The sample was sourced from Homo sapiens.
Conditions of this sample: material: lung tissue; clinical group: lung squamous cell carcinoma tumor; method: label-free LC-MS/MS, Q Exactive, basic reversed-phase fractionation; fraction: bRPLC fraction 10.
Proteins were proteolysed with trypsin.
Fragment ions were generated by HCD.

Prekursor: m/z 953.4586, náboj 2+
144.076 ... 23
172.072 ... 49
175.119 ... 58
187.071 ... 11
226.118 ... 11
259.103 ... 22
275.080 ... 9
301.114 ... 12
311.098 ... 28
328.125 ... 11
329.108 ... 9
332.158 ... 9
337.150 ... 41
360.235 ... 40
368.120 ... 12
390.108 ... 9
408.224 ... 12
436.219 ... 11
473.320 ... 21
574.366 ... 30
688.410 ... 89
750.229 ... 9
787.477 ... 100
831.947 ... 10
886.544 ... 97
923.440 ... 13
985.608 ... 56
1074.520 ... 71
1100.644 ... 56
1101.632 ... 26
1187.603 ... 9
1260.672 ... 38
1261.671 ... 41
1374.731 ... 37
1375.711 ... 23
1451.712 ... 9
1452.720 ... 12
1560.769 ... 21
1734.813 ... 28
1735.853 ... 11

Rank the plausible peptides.
[+43.0058]-QSSGENC[+57.0215]DVVVNTLGKR
Chance of being right: 0.99

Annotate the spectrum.
144.076 a1 | 172.072 b1 | 175.119 y1 | 187.071 internal GE | 259.103 b2 | 275.080 internal NC[+57.0215] | 301.114 internal GEN | 328.125 b3-H2O | 329.108 b3-NH3 | 360.235 y3 | 390.108 internal NC[+57.0215]D | 473.320 y4 | 574.366 y5 | 688.410 y6 | 787.477 y7 | 886.544 y8 | 985.608 y9 | 1100.644 y10 | 1260.672 y11 | 1261.671 y11 iso1 | 1560.769 y14